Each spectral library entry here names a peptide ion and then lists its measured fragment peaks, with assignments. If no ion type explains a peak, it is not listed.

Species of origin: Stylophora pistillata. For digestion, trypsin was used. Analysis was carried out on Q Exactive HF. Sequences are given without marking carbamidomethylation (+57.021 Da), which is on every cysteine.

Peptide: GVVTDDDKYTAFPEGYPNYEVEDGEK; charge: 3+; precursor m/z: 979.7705
mz:120.081; y:38; annotation:immonium F
mz:129.102; y:23; annotation:a2
mz:136.075; y:22; annotation:immonium Y
mz:147.112; y:3; annotation:y1
mz:157.097; y:17; annotation:b2
mz:199.107; y:15; annotation:internal PE-CO
mz:201.123; y:7; annotation:internal VT
mz:212.103; y:15; annotation:internal PN
mz:227.102; y:30; annotation:internal PE
mz:256.165; y:12; annotation:b3
mz:284.123; y:48; annotation:internal PEG
mz:333.175; y:18; annotation:y3
mz:357.212; y:7; annotation:b4
mz:447.186; y:17; annotation:internal PEGY
mz:448.203; y:14; annotation:y4
mz:483.223; y:3; annotation:internal YTAF
mz:504.207; y:8; annotation:internal PNYE
mz:559.234; y:8; annotation:y5-H2O
mz:577.245; y:18; annotation:y5
mz:590.262; y:25; annotation:y10²⁺
mz:603.278; y:4; annotation:internal PNYEV
mz:671.790; y:4; annotation:y11²⁺
mz:676.314; y:17; annotation:y6
mz:805.350; y:8; annotation:y7
mz:813.349; y:16; annotation:y14²⁺
mz:886.882; y:3; annotation:y15²⁺
mz:968.418; y:18; annotation:y8
mz:993.448; y:7; annotation:b9
mz:1082.461; y:10; annotation:y9
mz:1094.499; y:4; annotation:b10
mz:1147.524; y:8; annotation:b11-H2O
mz:1161.499; y:4; annotation:y10-H2O
mz:1165.535; y:21; annotation:b11
mz:1179.514; y:100; annotation:y10
mz:1294.591; y:8; annotation:b12-H2O
mz:1312.602; y:31; annotation:b12
mz:1342.569; y:8; annotation:y11
mz:1399.600; y:16; annotation:y12
mz:1528.640; y:4; annotation:y13
mz:1595.720; y:4; annotation:b15
mz:1625.697; y:24; annotation:y14
Probability: 0.99

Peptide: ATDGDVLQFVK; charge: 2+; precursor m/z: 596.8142
mz:120.081; y:80; annotation:immonium F
mz:129.102; y:69; annotation:y1-H2O
mz:130.086; y:25; annotation:y1-NH3
mz:145.097; y:92; annotation:a2
mz:147.113; y:70; annotation:y1
mz:155.081; y:42; annotation:b2-H2O
mz:173.092; y:73; annotation:b2
mz:189.087; y:15; annotation:internal TD-CO
mz:217.081; y:20; annotation:internal TD
mz:246.181; y:18; annotation:y2
mz:270.107; y:15; annotation:b3-H2O
mz:393.249; y:46; annotation:y3
mz:488.282; y:14; annotation:internal VLQF
mz:521.306; y:22; annotation:y4
mz:541.226; y:14; annotation:b6-H2O
mz:634.391; y:56; annotation:y5
mz:733.457; y:18; annotation:y6
mz:848.482; y:19; annotation:y7
mz:905.502; y:57; annotation:y8
mz:1020.535; y:100; annotation:y9
Probability: 0.99

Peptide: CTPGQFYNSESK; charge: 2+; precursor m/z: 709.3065
mz:129.102; y:7; annotation:y1-H2O
mz:136.075; y:7; annotation:immonium Y
mz:147.113; y:6; annotation:y1
mz:155.081; y:9; annotation:internal PG
mz:234.090; y:77; annotation:a2
mz:234.145; y:24; annotation:y2
mz:262.085; y:32; annotation:b2
mz:283.140; y:46; annotation:internal PGQ
mz:430.208; y:7; annotation:internal PGQF
mz:450.217; y:9; annotation:y4
mz:564.260; y:28; annotation:y5
mz:570.252; y:9; annotation:y10-NH3²⁺
mz:578.765; y:73; annotation:y10²⁺
mz:629.290; y:7; annotation:y11²⁺
mz:707.316; y:8; annotation:internal PGQFYN
mz:727.322; y:29; annotation:y6
mz:874.394; y:32; annotation:y7
mz:1002.445; y:7; annotation:y8
mz:1059.466; y:28; annotation:y9
mz:1156.524; y:100; annotation:y10
Probability: 0.99

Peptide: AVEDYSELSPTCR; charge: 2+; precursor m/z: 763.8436
mz:136.076; y:19; annotation:immonium Y
mz:143.118; y:57; annotation:a2
mz:171.113; y:59; annotation:b2
mz:175.119; y:14; annotation:y1
mz:533.249; y:58; annotation:y4
mz:620.280; y:100; annotation:y5
mz:733.364; y:60; annotation:y6
mz:862.404; y:46; annotation:y7
mz:949.438; y:71; annotation:y8
mz:1112.498; y:23; annotation:y9
mz:1227.528; y:51; annotation:y10
mz:1356.566; y:46; annotation:y11
Probability: 0.99

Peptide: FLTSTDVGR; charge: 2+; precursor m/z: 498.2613
mz:120.081; y:98; annotation:immonium F
mz:158.092; y:2; annotation:y1-NH3
mz:161.092; y:2; annotation:internal TS-CO
mz:171.076; y:2; annotation:internal TS-H2O
mz:175.119; y:11; annotation:y1
mz:187.144; y:2; annotation:internal LT-CO
mz:189.087; y:5; annotation:internal TS
mz:197.128; y:2; annotation:internal LT-H2O
mz:215.113; y:2; annotation:y2-NH3
mz:215.139; y:5; annotation:internal LT
mz:232.140; y:4; annotation:y2
mz:233.164; y:77; annotation:a2
mz:261.159; y:23; annotation:b2
mz:331.208; y:34; annotation:y3
mz:344.195; y:1; annotation:b3-H2O
mz:405.161; y:2; annotation:internal TSTD
mz:415.721; y:5; annotation:y8-H2O²⁺
mz:446.236; y:7; annotation:y4
mz:489.255; y:1; annotation:p-H2O²⁺
mz:547.282; y:12; annotation:y5
mz:616.304; y:2; annotation:y6-H2O
mz:634.314; y:32; annotation:y6
mz:717.352; y:4; annotation:y7-H2O
mz:718.334; y:7; annotation:y7-NH3
mz:735.362; y:100; annotation:y7
mz:830.434; y:3; annotation:y8-H2O
mz:848.445; y:10; annotation:y8
Probability: 0.99

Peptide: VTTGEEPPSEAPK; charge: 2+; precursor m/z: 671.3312
mz:159.076; y:7; annotation:internal TG
mz:173.128; y:11; annotation:a2
mz:183.112; y:7; annotation:b2-H2O
mz:185.092; y:6; annotation:internal PS
mz:244.165; y:9; annotation:y2
mz:315.202; y:6; annotation:y3
mz:417.158; y:6; annotation:internal TGEE
mz:482.225; y:7; annotation:internal PPSEA
mz:628.328; y:9; annotation:y6
mz:725.380; y:100; annotation:y7
mz:854.427; y:7; annotation:y8
mz:1040.484; y:8; annotation:y10
mz:1141.531; y:9; annotation:y11
Probability: 0.99